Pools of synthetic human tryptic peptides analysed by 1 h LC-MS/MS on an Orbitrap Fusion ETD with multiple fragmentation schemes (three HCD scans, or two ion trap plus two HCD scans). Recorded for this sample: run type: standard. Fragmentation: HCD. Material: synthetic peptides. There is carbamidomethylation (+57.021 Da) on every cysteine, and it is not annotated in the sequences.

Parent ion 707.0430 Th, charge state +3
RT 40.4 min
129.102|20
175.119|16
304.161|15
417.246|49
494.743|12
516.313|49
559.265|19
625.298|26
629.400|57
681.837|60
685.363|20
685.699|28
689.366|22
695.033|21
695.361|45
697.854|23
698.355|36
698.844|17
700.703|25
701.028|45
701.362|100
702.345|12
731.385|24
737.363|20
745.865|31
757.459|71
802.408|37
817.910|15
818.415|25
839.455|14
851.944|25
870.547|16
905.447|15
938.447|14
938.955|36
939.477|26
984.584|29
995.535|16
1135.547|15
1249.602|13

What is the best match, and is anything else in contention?
- RLPSGGYSSTENLQLVLER (99%)

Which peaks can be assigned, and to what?
175.119 is y1; 304.161 is y2; 417.246 is y3; 494.743 is b10-H2O 2+; 516.313 is y4; 559.265 is b11-H2O 2+; 625.298 is b12 2+; 629.400 is y5; 681.837 is b13 2+; 701.362 is p-NH3 3+; 731.385 is b7; 745.865 is b14 2+; 757.459 is y6; 802.408 is b15 2+; 818.415 is b8; 851.944 is b16 2+; 870.547 is y7; 905.447 is b9; 984.584 is y8; 1135.547 is b11

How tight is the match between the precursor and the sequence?
Taking 707.0429 as the calculated m/z, the error equals +0.1 ppm.

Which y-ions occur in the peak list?
y1, y2, y3, y4, y5, y6, y7 and y8.

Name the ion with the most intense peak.
m/z 701.362 is p-NH3 3+: the whole peptide after loss of ammonia.